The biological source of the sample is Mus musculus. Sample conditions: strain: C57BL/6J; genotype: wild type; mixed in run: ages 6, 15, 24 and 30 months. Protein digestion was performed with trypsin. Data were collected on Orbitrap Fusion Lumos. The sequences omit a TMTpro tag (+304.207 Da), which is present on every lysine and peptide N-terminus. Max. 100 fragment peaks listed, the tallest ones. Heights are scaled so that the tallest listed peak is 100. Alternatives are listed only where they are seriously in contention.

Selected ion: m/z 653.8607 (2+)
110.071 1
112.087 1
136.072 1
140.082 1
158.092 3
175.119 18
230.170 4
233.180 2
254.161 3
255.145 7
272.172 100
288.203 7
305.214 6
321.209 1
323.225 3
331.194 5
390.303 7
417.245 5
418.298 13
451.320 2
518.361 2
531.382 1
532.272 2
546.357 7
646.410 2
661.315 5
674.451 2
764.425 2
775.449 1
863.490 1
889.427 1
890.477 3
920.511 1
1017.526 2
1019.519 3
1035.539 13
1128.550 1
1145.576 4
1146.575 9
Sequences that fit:
  LLDEDEIR (99%)
Modifications: only the fixed ones | Monoisotopic mass: 1305.7101 Da | Error: -2.5 ppm | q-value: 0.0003 | Organism: Mus musculus | Order not shown by the fragments: none
Peak identities: 112.09 imm. R-NH3; 158.09 y1-NH3; 175.12 y1; 288.20 y2; 305.21 cleaved tag; 390.30 a1; 417.25 y3; 418.30 b1; 531.38 b2; 532.27 y4; 646.41 b3; 661.32 y5; 775.45 b4; 889.43 y7; 890.48 b5; 1019.52 b6